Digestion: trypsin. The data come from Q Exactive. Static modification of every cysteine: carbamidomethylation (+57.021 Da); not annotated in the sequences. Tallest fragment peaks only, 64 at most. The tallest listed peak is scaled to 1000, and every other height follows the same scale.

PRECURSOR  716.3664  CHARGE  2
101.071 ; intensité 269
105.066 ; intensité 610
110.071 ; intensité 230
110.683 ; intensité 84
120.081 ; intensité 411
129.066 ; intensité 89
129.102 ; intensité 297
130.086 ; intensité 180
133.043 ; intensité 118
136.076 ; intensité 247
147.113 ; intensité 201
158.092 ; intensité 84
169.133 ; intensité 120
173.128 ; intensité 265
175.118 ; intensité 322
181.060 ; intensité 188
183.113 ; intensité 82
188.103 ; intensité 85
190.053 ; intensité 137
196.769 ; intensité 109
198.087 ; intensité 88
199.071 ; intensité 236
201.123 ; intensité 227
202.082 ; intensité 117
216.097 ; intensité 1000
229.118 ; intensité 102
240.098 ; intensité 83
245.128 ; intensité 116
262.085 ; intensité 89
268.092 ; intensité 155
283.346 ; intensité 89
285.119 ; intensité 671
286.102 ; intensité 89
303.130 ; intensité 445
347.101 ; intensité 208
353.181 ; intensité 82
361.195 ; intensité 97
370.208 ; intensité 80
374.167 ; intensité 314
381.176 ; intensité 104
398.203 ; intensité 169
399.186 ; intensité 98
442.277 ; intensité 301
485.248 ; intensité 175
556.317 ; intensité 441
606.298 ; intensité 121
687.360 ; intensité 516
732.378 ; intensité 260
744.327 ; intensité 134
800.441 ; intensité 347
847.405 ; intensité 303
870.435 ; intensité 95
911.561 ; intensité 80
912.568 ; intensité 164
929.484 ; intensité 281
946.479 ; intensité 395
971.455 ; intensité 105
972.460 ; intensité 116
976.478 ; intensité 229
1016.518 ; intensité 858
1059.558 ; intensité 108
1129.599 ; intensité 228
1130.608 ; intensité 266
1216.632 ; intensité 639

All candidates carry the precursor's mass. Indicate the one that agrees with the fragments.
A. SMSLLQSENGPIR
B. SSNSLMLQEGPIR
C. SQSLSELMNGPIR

Candidate C.

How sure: confident, 99%
Identified fragments:
m/z 216.097: b2
m/z 1016.518: y9
m/z 285.119: b3-H2O
m/z 1216.632: y11
m/z 687.360: y6
m/z 303.130: b3
m/z 556.317: y5
m/z 800.441: y7
m/z 175.118: y1
m/z 442.277: y4
m/z 929.484: y8
m/z 101.071: immonium Q
m/z 1130.608: y10 iso1
m/z 173.128: int. SL-CO
m/z 199.071: b2-NH3
m/z 1129.599: y10
m/z 201.123: int. SL
m/z 398.203: b4-H2O
m/z 399.186: b4-NH3
m/z 286.102: b3-NH3
m/z 198.087: b2-H2O
m/z 188.103: a2
m/z 158.092: y1-NH3
m/z 183.113: int. SL-H2O